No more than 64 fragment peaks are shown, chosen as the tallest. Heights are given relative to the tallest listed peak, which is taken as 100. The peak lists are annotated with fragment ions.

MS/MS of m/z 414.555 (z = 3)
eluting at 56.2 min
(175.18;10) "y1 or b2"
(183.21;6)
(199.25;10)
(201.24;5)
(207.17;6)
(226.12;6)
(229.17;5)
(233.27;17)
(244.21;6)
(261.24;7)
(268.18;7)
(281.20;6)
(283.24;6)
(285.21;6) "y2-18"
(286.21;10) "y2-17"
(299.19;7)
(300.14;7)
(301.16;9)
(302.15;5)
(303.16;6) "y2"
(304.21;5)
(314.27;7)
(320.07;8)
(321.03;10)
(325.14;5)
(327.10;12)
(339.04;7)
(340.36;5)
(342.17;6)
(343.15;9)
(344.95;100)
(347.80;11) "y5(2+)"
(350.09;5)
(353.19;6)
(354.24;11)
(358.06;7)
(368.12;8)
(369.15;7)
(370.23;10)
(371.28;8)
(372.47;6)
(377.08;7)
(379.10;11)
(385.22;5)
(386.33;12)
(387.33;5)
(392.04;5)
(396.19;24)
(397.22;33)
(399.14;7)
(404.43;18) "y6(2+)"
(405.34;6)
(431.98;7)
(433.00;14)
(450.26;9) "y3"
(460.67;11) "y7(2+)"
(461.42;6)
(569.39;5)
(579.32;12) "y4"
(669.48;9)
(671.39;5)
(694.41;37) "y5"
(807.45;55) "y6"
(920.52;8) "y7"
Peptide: SSFILDEFKR
Confidence in the match: 0.99
Modified residues: none | Elemental formula: C57H88N14O17 | Calculated mass: 1240.6452 Da | Share of listed intensity explained: 27% | Backbone bonds with an ion: 6 of 9 | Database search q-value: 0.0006 | Organism: Pogona vitticeps | Order not fixed by the main ion series: S1-F3, K9-R10

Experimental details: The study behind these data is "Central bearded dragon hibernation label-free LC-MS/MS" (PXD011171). This sample is of Pogona vitticeps origin. Enzymatic digestion was performed using trypsin. Tandem mass spectra were obtained on Orbitrap Fusion Lumos. The fragment scans are low resolution (about ±0.5 m/z).